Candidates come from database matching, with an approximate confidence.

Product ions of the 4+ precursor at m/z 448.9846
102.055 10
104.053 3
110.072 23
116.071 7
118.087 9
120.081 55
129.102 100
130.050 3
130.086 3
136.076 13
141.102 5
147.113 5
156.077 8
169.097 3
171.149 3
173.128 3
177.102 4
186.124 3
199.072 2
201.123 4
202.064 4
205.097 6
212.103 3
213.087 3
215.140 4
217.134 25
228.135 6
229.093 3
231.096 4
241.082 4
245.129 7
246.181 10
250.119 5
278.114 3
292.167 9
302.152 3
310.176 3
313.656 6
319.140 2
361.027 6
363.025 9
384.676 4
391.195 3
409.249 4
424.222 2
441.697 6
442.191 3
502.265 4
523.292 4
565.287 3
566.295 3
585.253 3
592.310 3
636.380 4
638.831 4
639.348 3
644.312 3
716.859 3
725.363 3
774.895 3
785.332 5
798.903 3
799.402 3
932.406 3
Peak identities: y1 +V (118.087), y2 +K (246.181), y3 +Y (409.249), y4 +N (523.292), y5 +L (636.380), y10^2 (638.831), y13^2 +GNT (774.895), b2 +PF (245.129), b3 +G (302.152), b7^2 (384.676), b8^2 +N (441.697), b11^3 +FKL (424.222), y5-NH3^2 (310.176), b6-NH3^2 (319.140), a2 (217.134), immonium H (110.072), immonium F (120.081), immonium Y (136.076)
Peptide: PFGNTHNNFKLNYKV - 0.99
PTMs: none
Formula: C83H121N23O22
Error: +2.0 ppm
Backbone bonds with an ion: 10 of 14
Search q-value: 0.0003
Precursor neutral mass: 1791.909 Da

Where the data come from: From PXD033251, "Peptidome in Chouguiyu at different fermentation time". The sample was taken from Siniperca chuatsi. Experimental condition: material: fermented fish (Chouguiyu); treatment: spontaneous fermentation; time: 8 days fermentation; extract: peptide extract (0.01 M HCl, ethanol deproteinised). The analysis was done without digesting the sample with a protease. The fragmentation method was HCD, and the measurements were made on Q Exactive HF.